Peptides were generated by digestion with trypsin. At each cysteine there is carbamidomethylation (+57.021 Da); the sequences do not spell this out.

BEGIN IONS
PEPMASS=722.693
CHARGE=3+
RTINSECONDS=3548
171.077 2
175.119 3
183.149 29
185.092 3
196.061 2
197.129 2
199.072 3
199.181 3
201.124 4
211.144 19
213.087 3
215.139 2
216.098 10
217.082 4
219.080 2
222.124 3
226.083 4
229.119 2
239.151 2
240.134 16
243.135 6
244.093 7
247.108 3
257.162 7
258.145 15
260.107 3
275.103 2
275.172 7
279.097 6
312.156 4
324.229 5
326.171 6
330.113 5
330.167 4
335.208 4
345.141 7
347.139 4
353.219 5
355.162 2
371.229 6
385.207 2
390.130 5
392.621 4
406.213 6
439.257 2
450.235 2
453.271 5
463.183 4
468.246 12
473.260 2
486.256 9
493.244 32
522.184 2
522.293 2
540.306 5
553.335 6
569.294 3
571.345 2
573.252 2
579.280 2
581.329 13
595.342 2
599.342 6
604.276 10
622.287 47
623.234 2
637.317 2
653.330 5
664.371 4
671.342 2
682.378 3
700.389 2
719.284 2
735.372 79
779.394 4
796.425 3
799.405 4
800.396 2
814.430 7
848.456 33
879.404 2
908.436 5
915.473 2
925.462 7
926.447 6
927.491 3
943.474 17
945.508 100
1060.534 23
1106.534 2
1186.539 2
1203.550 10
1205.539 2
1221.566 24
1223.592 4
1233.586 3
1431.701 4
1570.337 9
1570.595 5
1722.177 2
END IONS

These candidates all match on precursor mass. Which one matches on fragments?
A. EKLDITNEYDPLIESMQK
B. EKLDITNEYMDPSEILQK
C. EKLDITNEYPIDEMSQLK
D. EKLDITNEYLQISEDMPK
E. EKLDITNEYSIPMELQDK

Choose A, EKLDITNEYDPLIESMQK.

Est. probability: 99%
What each peak is: 183.149 internal PL-CO, 185.092 internal DP-CO, 197.129 internal IT-H2O, 199.072 internal ES-H2O, 201.124 internal LD-CO, 211.144 internal PL, 213.087 internal DP, 215.139 internal IT, 216.098 internal TN, 217.082 internal ES, 219.080 internal SM, 226.083 internal NE-H2O, 229.119 internal LD, 240.134 b2-H2O, 243.135 internal IE, 244.093 internal NE, 257.162 y2-H2O, 258.145 b2, 260.107 internal MQ, 275.172 y2, 279.097 internal YD, 312.156 internal DIT-H2O, 324.229 internal PLI, 326.171 internal DPL, 330.167 internal DIT, 345.141 internal TNE, 347.139 internal SMQ, 353.219 b3-H2O, 371.229 b3, 406.213 y3, 439.257 internal DPLI, 453.271 internal PLIE, 468.246 b4-H2O, 473.260 y8++, 486.256 b4, 493.244 y4, 522.184 internal NEYD, 540.306 internal PLIES, 571.345 a5, 581.329 b5-H2O, 599.342 b5, 604.276 y5-H2O, 622.287 y5, 671.342 internal PLIESM, 682.378 b6-H2O, 700.389 b6, 735.372 y6, 796.425 b7-H2O, 814.430 b7, 848.456 y7, 915.473 a8, 925.462 b8-H2O, 926.447 b8-NH3, 927.491 y8-H2O, 943.474 b8, 945.508 y8, 1060.534 y9, 1106.534 b9, 1203.550 b10-H2O, 1221.566 b10, 1223.592 y10, 1431.701 b12